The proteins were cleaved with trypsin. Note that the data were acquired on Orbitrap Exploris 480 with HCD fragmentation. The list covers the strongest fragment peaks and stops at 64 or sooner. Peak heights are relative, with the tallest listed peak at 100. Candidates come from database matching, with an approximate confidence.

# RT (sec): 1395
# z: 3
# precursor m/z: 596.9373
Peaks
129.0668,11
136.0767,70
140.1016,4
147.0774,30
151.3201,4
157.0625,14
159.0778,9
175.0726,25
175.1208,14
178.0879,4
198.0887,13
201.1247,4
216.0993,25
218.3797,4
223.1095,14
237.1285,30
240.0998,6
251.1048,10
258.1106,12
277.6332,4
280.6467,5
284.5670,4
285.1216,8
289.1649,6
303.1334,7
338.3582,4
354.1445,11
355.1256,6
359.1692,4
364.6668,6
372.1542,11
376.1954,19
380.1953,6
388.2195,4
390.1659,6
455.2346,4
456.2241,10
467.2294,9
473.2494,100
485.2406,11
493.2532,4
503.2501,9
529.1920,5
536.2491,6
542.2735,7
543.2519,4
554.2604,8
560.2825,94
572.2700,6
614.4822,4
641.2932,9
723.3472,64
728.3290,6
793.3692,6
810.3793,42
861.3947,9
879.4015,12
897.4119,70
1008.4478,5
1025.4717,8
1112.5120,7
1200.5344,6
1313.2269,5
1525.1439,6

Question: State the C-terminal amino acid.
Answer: R (arginine).

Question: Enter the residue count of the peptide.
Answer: Length: 18 residues.

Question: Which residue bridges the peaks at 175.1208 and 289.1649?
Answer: Here the gap is 114.0441, a match for asparagine (N) with its residue mass of 114.0429.

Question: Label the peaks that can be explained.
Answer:
y1 175.1208
y2 289.1649
y3 376.1954
y4 473.2494
y4++ 237.1285
y5 560.2825
y5++ 280.6467
y6 723.3472
y7 810.3793
y8 897.4119
y9 1025.4717
y10 1112.5120
b2 175.0726
b5 390.1659
b6 503.2501
y3-NH3 359.1692
y4-H2O 455.2346
y4-NH3 456.2241
y5-H2O 542.2735
y5-NH3 543.2519
y8-H2O 879.4015
y9-NH3 1008.4478
b2-H2O 157.0625
b3-H2O 258.1106
b5-H2O 372.1542
b6-H2O 485.2406
b7-H2O 572.2700
a2 147.0774
int. TG 159.0778
int. SQ-H2O 198.0887
int. LS 201.1247
int. SQ 216.0993
int. SY-CO 223.1095
int. SY 251.1048
int. SSQ-H2O 285.1216
int. SSQ 303.1334
immonium Y 136.0767

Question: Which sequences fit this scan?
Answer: SSTGGLSSSQSSYSPSNR
Posterior probability: 99%
Competing matches: none found

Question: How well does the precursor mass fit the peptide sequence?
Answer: Since the calculated m/z is 596.9380, the error works out to -1.2 ppm.

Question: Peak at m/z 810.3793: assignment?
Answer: That's y7 at m/z 810.3793, in other words the last 7 residues (SYSPSNR), charge 1+.

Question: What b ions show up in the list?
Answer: b2, b5 and b6.